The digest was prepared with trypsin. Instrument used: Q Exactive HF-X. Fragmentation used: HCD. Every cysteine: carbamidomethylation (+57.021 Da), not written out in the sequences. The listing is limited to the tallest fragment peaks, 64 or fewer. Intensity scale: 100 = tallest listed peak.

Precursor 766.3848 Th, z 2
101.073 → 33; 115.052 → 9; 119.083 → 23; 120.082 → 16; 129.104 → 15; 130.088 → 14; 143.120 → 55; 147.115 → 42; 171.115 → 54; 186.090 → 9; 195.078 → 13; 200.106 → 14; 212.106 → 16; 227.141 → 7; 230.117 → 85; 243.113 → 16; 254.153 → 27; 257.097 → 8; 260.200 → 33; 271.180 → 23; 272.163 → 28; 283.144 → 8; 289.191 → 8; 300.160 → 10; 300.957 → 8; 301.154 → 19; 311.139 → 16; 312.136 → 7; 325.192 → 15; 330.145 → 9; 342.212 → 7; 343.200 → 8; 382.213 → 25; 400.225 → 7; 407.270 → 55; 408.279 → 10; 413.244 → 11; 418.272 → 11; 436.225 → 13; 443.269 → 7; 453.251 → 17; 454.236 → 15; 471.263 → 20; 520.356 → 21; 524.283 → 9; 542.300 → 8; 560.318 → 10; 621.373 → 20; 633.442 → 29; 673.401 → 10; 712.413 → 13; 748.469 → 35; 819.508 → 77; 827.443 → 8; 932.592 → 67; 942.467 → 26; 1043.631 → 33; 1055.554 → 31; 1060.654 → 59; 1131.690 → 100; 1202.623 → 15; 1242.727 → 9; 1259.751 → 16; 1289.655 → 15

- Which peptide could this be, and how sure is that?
  GGQSFLDDFFTAVK (99%)

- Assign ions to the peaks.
  imm(Q): 101.073
b2: 115.052
imm(F): 120.082
y1-18: 129.104
y1-17: 130.088
y1: 147.115
b3: 243.113
b4-18: 312.136
b4: 330.145
y4: 418.272
y6: 712.413
y7: 827.443
y8: 942.467
y9: 1055.554
y10: 1202.623
y11: 1289.655
Another precursor seems to contribute: GLTQAQLADLLFLK/2 at m/z 765.97, with b2 171.115, y2 260.200, b3 272.163, b4 400.225, y3 407.270, b5 471.263, y4 520.356, y5 633.442, y6 748.469, y7 819.508, y8 932.592, y9 1060.654, y10 1131.690, y11 1259.751